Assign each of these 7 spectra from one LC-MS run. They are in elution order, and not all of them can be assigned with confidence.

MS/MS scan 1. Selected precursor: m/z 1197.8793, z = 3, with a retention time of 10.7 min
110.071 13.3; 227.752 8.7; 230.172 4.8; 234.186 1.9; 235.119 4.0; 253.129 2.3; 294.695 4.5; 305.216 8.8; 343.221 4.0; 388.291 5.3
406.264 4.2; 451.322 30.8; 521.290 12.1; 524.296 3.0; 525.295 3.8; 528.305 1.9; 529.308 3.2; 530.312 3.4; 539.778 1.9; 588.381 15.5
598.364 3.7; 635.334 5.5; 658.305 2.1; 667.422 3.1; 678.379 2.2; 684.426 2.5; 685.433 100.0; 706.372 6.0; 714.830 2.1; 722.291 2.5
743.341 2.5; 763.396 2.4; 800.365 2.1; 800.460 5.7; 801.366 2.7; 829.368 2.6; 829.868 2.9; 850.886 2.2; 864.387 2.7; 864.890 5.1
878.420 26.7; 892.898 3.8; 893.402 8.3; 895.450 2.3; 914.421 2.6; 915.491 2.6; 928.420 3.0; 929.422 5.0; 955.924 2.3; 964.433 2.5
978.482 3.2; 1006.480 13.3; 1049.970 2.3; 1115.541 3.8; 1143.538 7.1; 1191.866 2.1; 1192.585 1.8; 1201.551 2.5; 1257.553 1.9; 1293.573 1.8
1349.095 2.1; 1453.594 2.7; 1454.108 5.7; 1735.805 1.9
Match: [TMTpro]-TDNAGDQHGGGGGGGGGAGAAGGGGGGENYDDPHK[TMTpro] picked at isotope +2
How sure: moderate, 80%
Alternatives: [TMTpro]-TDNAGDQHGGGGGGGGGAGAAGGGGGGEN[Deamidated]YDDPHK[TMTpro] picked at isotope +1, very weak, 15%
The 1 Da shift has two readings: isotope or deamidation.
Assignments, assuming the first:
110.071 13.3 immonium H; 227.752 8.7 unassigned; 230.172 4.8 unassigned; 234.186 1.9 unassigned; 235.119 4.0 int PH; 253.129 2.3 unassigned; 294.695 4.5 y2 2+; 305.216 8.8 whole tag; 343.221 4.0 y3 2+; 388.291 5.3 unassigned
406.264 4.2 b1; 451.322 30.8 y1; 521.290 12.1 b2; 524.296 3.0 unassigned; 525.295 3.8 unassigned; 528.305 1.9 unassigned; 529.308 3.2 unassigned; 530.312 3.4 unassigned; 539.778 1.9 y6 2+; 588.381 15.5 y2
598.364 3.7 unassigned; 635.334 5.5 b3; 658.305 2.1 unassigned; 667.422 3.1 y3-H2O; 678.379 2.2 a4; 684.426 2.5 unassigned; 685.433 100.0 y3; 706.372 6.0 b4; 714.830 2.1 b13 2+; 722.291 2.5 unassigned
743.341 2.5 b14 2+; 763.396 2.4 b5; 800.365 2.1 b16 2+; 800.460 5.7 y4; 801.366 2.7 unassigned; 829.368 2.6 unassigned; 829.868 2.9 unassigned; 850.886 2.2 unassigned; 864.387 2.7 b18 2+; 864.890 5.1 b18 2+ 13C
878.420 26.7 b6; 892.898 3.8 b19 2+; 893.402 8.3 b19 2+ 13C; 895.450 2.3 unassigned; 914.421 2.6 unassigned; 915.491 2.6 y5; 928.420 3.0 b20 2+; 929.422 5.0 unassigned; 955.924 2.3 unassigned; 964.433 2.5 unassigned
978.482 3.2 a7; 1006.480 13.3 b7; 1049.970 2.3 unassigned; 1115.541 3.8 a8; 1143.538 7.1 b8; 1191.866 2.1 unassigned; 1192.585 1.8 y7; 1201.551 2.5 unassigned; 1257.553 1.9 unassigned; 1293.573 1.8 unassigned
1349.095 2.1 unassigned; 1453.594 2.7 unassigned; 1454.108 5.7 unassigned; 1735.805 1.9 unassigned

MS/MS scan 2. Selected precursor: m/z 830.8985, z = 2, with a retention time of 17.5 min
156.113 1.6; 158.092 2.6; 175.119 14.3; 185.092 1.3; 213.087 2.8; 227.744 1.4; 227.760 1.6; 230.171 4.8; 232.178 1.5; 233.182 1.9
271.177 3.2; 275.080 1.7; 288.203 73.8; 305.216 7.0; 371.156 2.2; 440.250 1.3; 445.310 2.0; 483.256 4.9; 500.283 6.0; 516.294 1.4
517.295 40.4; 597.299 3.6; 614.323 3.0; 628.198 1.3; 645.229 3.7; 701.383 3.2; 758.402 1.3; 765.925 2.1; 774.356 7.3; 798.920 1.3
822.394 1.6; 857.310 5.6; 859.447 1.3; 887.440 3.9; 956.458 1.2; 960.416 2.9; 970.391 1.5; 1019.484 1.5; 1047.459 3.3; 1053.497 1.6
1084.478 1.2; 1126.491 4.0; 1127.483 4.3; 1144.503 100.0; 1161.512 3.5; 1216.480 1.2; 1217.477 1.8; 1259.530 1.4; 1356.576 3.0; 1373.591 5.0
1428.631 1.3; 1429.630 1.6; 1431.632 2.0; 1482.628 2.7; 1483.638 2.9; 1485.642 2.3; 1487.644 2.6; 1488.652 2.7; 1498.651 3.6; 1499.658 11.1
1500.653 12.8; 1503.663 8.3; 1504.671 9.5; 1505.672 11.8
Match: [TMTpro]-PDPSGEC[Carbamidomethyl]NPDLR
How sure: very strong, 99%
Assignments:
156.113 1.6 unassigned; 158.092 2.6 y1-NH3; 175.119 14.3 y1; 185.092 1.3 int PS; 213.087 2.8 int DP; 227.744 1.4 unassigned; 227.760 1.6 unassigned; 230.171 4.8 unassigned; 232.178 1.5 unassigned; 233.182 1.9 unassigned
271.177 3.2 y2-NH3; 275.080 1.7 int C[Carbamidomethyl]N; 288.203 73.8 y2; 305.216 7.0 whole tag; 371.156 2.2 int PSGE; 440.250 1.3 unassigned; 445.310 2.0 unassigned; 483.256 4.9 y4-NH3; 500.283 6.0 y4; 516.294 1.4 unassigned
517.295 40.4 b2; 597.299 3.6 y5-NH3; 614.323 3.0 y5; 628.198 1.3 unassigned; 645.229 3.7 int PSGEC[Carbamidomethyl]N; 701.383 3.2 b4; 758.402 1.3 b5; 765.925 2.1 unassigned; 774.356 7.3 y6; 798.920 1.3 unassigned
822.394 1.6 precursor-NH3 2+; 857.310 5.6 unassigned; 859.447 1.3 a6; 887.440 3.9 b6; 956.458 1.2 unassigned; 960.416 2.9 y8; 970.391 1.5 unassigned; 1019.484 1.5 a7; 1047.459 3.3 b7; 1053.497 1.6 unassigned
1084.478 1.2 unassigned; 1126.491 4.0 y10-H2O; 1127.483 4.3 y10-NH3; 1144.503 100.0 y10; 1161.512 3.5 b8; 1216.480 1.2 unassigned; 1217.477 1.8 unassigned; 1259.530 1.4 y11; 1356.576 3.0 b10-NH3; 1373.591 5.0 b10
1428.631 1.3 unassigned; 1429.630 1.6 unassigned; 1431.632 2.0 unassigned; 1482.628 2.7 unassigned; 1483.638 2.9 unassigned; 1485.642 2.3 unassigned; 1487.644 2.6 unassigned; 1488.652 2.7 unassigned; 1498.651 3.6 unassigned; 1499.658 11.1 unassigned
1500.653 12.8 unassigned; 1503.663 8.3 unassigned; 1504.671 9.5 unassigned; 1505.672 11.8 unassigned

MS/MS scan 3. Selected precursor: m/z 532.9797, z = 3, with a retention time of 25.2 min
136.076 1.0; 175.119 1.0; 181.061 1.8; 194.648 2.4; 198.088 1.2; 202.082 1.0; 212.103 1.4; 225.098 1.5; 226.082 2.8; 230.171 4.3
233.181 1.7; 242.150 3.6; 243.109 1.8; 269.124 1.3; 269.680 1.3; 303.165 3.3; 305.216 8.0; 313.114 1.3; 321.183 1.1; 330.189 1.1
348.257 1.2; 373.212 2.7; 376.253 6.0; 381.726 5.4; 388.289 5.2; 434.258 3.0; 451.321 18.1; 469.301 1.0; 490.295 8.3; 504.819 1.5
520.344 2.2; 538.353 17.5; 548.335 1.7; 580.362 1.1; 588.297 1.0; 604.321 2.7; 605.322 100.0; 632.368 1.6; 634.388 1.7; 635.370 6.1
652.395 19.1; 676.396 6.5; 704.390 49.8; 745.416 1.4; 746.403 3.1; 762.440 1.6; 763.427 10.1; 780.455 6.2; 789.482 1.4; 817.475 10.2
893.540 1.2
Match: [TMTpro]-ANDVIQNSK[TMTpro]
How sure: very strong, 99%
Assignments:
136.076 1.0 unassigned; 175.119 1.0 unassigned; 181.061 1.8 unassigned; 194.648 2.4 unassigned; 198.088 1.2 unassigned; 202.082 1.0 int NS; 212.103 1.4 unassigned; 225.098 1.5 unassigned; 226.082 2.8 unassigned; 230.171 4.3 unassigned
233.181 1.7 unassigned; 242.150 3.6 int IQ; 243.109 1.8 int QN; 269.124 1.3 unassigned; 269.680 1.3 y2 2+; 303.165 3.3 unassigned; 305.216 8.0 whole tag; 313.114 1.3 unassigned; 321.183 1.1 unassigned; 330.189 1.1 unassigned
348.257 1.2 a1; 373.212 2.7 unassigned; 376.253 6.0 b1; 381.726 5.4 y4-H2O 2+; 388.289 5.2 unassigned; 434.258 3.0 unassigned; 451.321 18.1 y1; 469.301 1.0 unassigned; 490.295 8.3 b2; 504.819 1.5 unassigned
520.344 2.2 y2-H2O; 538.353 17.5 y2; 548.335 1.7 unassigned; 580.362 1.1 unassigned; 588.297 1.0 b3-NH3; 604.321 2.7 unassigned; 605.322 100.0 b3; 632.368 1.6 unassigned; 634.388 1.7 y3-H2O; 635.370 6.1 y3-NH3
652.395 19.1 y3; 676.396 6.5 a4; 704.390 49.8 b4; 745.416 1.4 unassigned; 746.403 3.1 unassigned; 762.440 1.6 y4-H2O; 763.427 10.1 y4-NH3; 780.455 6.2 y4; 789.482 1.4 a5; 817.475 10.2 b5
893.540 1.2 y5

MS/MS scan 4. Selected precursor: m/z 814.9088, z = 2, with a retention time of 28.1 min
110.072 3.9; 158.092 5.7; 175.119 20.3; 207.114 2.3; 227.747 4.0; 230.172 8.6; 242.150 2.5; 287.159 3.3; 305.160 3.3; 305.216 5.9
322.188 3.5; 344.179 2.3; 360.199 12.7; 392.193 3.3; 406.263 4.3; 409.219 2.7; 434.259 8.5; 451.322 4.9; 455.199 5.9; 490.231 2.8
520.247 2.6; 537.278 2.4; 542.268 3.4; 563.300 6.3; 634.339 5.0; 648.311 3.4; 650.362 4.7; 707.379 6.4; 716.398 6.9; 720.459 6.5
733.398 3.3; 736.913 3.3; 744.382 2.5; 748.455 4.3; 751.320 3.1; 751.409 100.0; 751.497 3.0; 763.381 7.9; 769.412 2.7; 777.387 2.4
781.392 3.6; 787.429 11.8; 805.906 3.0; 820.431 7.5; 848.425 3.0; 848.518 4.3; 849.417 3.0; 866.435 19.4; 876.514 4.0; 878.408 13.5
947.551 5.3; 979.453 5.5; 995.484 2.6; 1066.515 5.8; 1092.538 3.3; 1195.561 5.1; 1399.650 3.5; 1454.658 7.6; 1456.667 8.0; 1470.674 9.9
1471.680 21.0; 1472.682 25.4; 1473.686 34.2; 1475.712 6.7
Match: [TMTpro]-EEAEN[Deamidated]TLQSFR
How sure: very strong, 99%
Assignments:
110.072 3.9 unassigned; 158.092 5.7 y1-NH3; 175.119 20.3 y1; 207.114 2.3 unassigned; 227.747 4.0 unassigned; 230.172 8.6 unassigned; 242.150 2.5 int LQ; 287.159 3.3 unassigned; 305.160 3.3 y2-NH3; 305.216 5.9 whole tag
322.188 3.5 y2; 344.179 2.3 unassigned; 360.199 12.7 unassigned; 392.193 3.3 y3-NH3; 406.263 4.3 a1; 409.219 2.7 y3; 434.259 8.5 b1; 451.322 4.9 unassigned; 455.199 5.9 unassigned; 490.231 2.8 unassigned
520.247 2.6 y4-NH3; 537.278 2.4 y4; 542.268 3.4 unassigned; 563.300 6.3 b2; 634.339 5.0 b3; 648.311 3.4 unassigned; 650.362 4.7 y5; 707.379 6.4 unassigned; 716.398 6.9 unassigned; 720.459 6.5 unassigned
733.398 3.3 y6-H2O; 736.913 3.3 unassigned; 744.382 2.5 unassigned; 748.455 4.3 unassigned; 751.320 3.1 unassigned; 751.409 100.0 y6; 751.497 3.0 unassigned; 763.381 7.9 b4; 769.412 2.7 unassigned; 777.387 2.4 unassigned
781.392 3.6 unassigned; 787.429 11.8 unassigned; 805.906 3.0 precursor-H2O 2+; 820.431 7.5 unassigned; 848.425 3.0 y7-H2O; 848.518 4.3 unassigned; 849.417 3.0 y7-NH3; 866.435 19.4 y7; 876.514 4.0 unassigned; 878.408 13.5 b5
947.551 5.3 unassigned; 979.453 5.5 b6; 995.484 2.6 y8; 1066.515 5.8 y9; 1092.538 3.3 b7; 1195.561 5.1 y10; 1399.650 3.5 unassigned; 1454.658 7.6 unassigned; 1456.667 8.0 unassigned; 1470.674 9.9 unassigned
1471.680 21.0 unassigned; 1472.682 25.4 unassigned; 1473.686 34.2 unassigned; 1475.712 6.7 unassigned

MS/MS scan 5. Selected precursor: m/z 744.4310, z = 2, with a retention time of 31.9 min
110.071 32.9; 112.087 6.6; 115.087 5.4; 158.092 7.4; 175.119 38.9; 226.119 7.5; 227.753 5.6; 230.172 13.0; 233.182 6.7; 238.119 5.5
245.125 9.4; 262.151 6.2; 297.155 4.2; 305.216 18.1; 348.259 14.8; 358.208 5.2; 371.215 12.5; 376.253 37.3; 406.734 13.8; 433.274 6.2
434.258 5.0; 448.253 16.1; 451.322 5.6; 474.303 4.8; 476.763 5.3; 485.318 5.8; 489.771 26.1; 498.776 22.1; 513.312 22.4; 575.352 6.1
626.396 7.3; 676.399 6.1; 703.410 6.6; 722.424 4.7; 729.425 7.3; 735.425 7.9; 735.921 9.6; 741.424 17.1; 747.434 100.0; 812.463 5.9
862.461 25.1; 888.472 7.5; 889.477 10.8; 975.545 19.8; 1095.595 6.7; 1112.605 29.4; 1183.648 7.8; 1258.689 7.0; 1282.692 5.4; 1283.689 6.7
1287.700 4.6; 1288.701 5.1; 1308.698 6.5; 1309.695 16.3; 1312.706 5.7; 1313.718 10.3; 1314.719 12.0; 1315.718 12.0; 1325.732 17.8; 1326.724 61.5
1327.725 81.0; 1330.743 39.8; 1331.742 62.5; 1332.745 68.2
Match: [TMTpro]-AHLDATTVLSR
How sure: very strong, 99%
Assignments:
110.071 32.9 immonium H; 112.087 6.6 immonium R-NH3; 115.087 5.4 unassigned; 158.092 7.4 y1-NH3; 175.119 38.9 y1; 226.119 7.5 unassigned; 227.753 5.6 unassigned; 230.172 13.0 unassigned; 233.182 6.7 unassigned; 238.119 5.5 unassigned
245.125 9.4 y2-NH3; 262.151 6.2 y2; 297.155 4.2 unassigned; 305.216 18.1 whole tag; 348.259 14.8 a1; 358.208 5.2 y3-NH3; 371.215 12.5 unassigned; 376.253 37.3 b1; 406.734 13.8 b5 2+; 433.274 6.2 unassigned
434.258 5.0 unassigned; 448.253 16.1 b6-H2O 2+; 451.322 5.6 unassigned; 474.303 4.8 y4; 476.763 5.3 unassigned; 485.318 5.8 a2; 489.771 26.1 unassigned; 498.776 22.1 b7-H2O 2+; 513.312 22.4 b2; 575.352 6.1 y5
626.396 7.3 b3; 676.399 6.1 y6; 703.410 6.6 unassigned; 722.424 4.7 unassigned; 729.425 7.3 y7-H2O; 735.425 7.9 precursor-H2O 2+; 735.921 9.6 precursor-NH3 2+; 741.424 17.1 b4; 747.434 100.0 y7; 812.463 5.9 b5
862.461 25.1 y8; 888.472 7.5 unassigned; 889.477 10.8 unassigned; 975.545 19.8 y9; 1095.595 6.7 unassigned; 1112.605 29.4 y10; 1183.648 7.8 unassigned; 1258.689 7.0 unassigned; 1282.692 5.4 unassigned; 1283.689 6.7 unassigned
1287.700 4.6 unassigned; 1288.701 5.1 unassigned; 1308.698 6.5 unassigned; 1309.695 16.3 unassigned; 1312.706 5.7 unassigned; 1313.718 10.3 unassigned; 1314.719 12.0 unassigned; 1315.718 12.0 unassigned; 1325.732 17.8 unassigned; 1326.724 61.5 unassigned
1327.725 81.0 unassigned; 1330.743 39.8 unassigned; 1331.742 62.5 unassigned; 1332.745 68.2 unassigned

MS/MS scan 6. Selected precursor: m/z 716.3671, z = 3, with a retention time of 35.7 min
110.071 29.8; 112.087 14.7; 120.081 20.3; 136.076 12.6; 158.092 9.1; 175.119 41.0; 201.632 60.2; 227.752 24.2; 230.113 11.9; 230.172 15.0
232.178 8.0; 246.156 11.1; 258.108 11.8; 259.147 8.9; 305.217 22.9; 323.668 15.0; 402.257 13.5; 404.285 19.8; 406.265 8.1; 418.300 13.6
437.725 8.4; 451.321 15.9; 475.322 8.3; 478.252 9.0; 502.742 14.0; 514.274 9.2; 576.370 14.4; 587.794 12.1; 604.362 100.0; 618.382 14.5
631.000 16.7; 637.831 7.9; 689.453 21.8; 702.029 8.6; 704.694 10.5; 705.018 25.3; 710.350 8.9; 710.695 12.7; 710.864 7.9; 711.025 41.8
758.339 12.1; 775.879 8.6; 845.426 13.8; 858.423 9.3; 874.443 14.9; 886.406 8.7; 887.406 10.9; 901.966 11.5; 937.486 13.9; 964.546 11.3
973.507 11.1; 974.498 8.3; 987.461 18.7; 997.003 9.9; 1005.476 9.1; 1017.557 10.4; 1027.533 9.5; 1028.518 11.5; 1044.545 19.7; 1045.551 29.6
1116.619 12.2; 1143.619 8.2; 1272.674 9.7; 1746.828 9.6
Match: QEALREFVAVTGAEEDRAR
How sure: very strong, 99%
Assignments:
110.071 29.8 unassigned; 112.087 14.7 immonium R-NH3; 120.081 20.3 immonium F; 136.076 12.6 unassigned; 158.092 9.1 y1-NH3; 175.119 41.0 y1; 201.632 60.2 y3 2+; 227.752 24.2 unassigned; 230.113 11.9 a2; 230.172 15.0 unassigned
232.178 8.0 unassigned; 246.156 11.1 y2; 258.108 11.8 b2; 259.147 8.9 y4 2+; 305.217 22.9 unassigned; 323.668 15.0 y5 2+; 402.257 13.5 y3; 404.285 19.8 unassigned; 406.265 8.1 unassigned; 418.300 13.6 unassigned
437.725 8.4 b7 2+; 451.321 15.9 unassigned; 475.322 8.3 unassigned; 478.252 9.0 b8-H2O 2+; 502.742 14.0 y9 2+; 514.274 9.2 unassigned; 576.370 14.4 unassigned; 587.794 12.1 y11 2+; 604.362 100.0 unassigned; 618.382 14.5 unassigned
631.000 16.7 unassigned; 637.831 7.9 unassigned; 689.453 21.8 unassigned; 702.029 8.6 unassigned; 704.694 10.5 unassigned; 705.018 25.3 unassigned; 710.350 8.9 unassigned; 710.695 12.7 precursor-NH3 3+; 710.864 7.9 y13 2+; 711.025 41.8 unassigned
758.339 12.1 y6-NH3; 775.879 8.6 unassigned; 845.426 13.8 unassigned; 858.423 9.3 unassigned; 874.443 14.9 b7; 886.406 8.7 y8-NH3; 887.406 10.9 unassigned; 901.966 11.5 unassigned; 937.486 13.9 unassigned; 964.546 11.3 unassigned
973.507 11.1 b8; 974.498 8.3 unassigned; 987.461 18.7 unassigned; 997.003 9.9 unassigned; 1005.476 9.1 unassigned; 1017.557 10.4 unassigned; 1027.533 9.5 unassigned; 1028.518 11.5 unassigned; 1044.545 19.7 b9; 1045.551 29.6 unassigned
1116.619 12.2 unassigned; 1143.619 8.2 b10; 1272.674 9.7 unassigned; 1746.828 9.6 unassigned

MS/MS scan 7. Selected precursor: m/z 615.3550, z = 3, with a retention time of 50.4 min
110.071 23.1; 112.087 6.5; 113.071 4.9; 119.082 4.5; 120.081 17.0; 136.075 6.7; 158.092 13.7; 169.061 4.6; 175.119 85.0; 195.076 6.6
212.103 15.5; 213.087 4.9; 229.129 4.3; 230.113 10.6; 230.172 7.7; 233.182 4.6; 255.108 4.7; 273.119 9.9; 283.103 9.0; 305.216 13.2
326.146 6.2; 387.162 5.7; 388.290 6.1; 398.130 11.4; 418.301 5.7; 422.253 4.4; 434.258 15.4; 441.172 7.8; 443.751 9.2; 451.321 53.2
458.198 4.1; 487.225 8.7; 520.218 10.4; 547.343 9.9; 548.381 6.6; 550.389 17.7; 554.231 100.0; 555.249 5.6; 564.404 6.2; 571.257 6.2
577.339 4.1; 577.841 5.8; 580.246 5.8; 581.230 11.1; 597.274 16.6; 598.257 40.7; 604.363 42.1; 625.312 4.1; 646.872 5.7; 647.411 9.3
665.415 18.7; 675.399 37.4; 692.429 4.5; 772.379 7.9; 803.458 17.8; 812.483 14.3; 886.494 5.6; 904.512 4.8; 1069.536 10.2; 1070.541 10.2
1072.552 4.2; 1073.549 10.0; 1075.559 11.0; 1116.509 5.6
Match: [TMTpro]-ELGAQTQFDVK[TMTpro]
How sure: very strong, 99%
Assignments:
110.071 23.1 unassigned; 112.087 6.5 unassigned; 113.071 4.9 unassigned; 119.082 4.5 unassigned; 120.081 17.0 immonium F; 136.075 6.7 unassigned; 158.092 13.7 unassigned; 169.061 4.6 unassigned; 175.119 85.0 unassigned; 195.076 6.6 unassigned
212.103 15.5 unassigned; 213.087 4.9 unassigned; 229.129 4.3 unassigned; 230.113 10.6 unassigned; 230.172 7.7 unassigned; 233.182 4.6 unassigned; 255.108 4.7 unassigned; 273.119 9.9 unassigned; 283.103 9.0 unassigned; 305.216 13.2 whole tag
326.146 6.2 unassigned; 387.162 5.7 unassigned; 388.290 6.1 unassigned; 398.130 11.4 unassigned; 418.301 5.7 unassigned; 422.253 4.4 unassigned; 434.258 15.4 b1; 441.172 7.8 unassigned; 443.751 9.2 unassigned; 451.321 53.2 y1
458.198 4.1 unassigned; 487.225 8.7 unassigned; 520.218 10.4 unassigned; 547.343 9.9 b2; 548.381 6.6 unassigned; 550.389 17.7 y2; 554.231 100.0 unassigned; 555.249 5.6 unassigned; 564.404 6.2 unassigned; 571.257 6.2 unassigned
577.339 4.1 unassigned; 577.841 5.8 unassigned; 580.246 5.8 unassigned; 581.230 11.1 unassigned; 597.274 16.6 unassigned; 598.257 40.7 unassigned; 604.363 42.1 b3; 625.312 4.1 unassigned; 646.872 5.7 unassigned; 647.411 9.3 y3-H2O
665.415 18.7 y3; 675.399 37.4 b4; 692.429 4.5 unassigned; 772.379 7.9 unassigned; 803.458 17.8 b5; 812.483 14.3 y4; 886.494 5.6 b6-H2O; 904.512 4.8 b6; 1069.536 10.2 unassigned; 1070.541 10.2 unassigned
1072.552 4.2 unassigned; 1073.549 10.0 unassigned; 1075.559 11.0 unassigned; 1116.509 5.6 unassigned

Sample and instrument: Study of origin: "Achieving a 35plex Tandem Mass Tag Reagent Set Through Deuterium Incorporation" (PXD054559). Origin (species): Homo sapiens. The sample: material: cells. Digestion of the proteins employed trypsin. How were the ions fragmented? By HCD.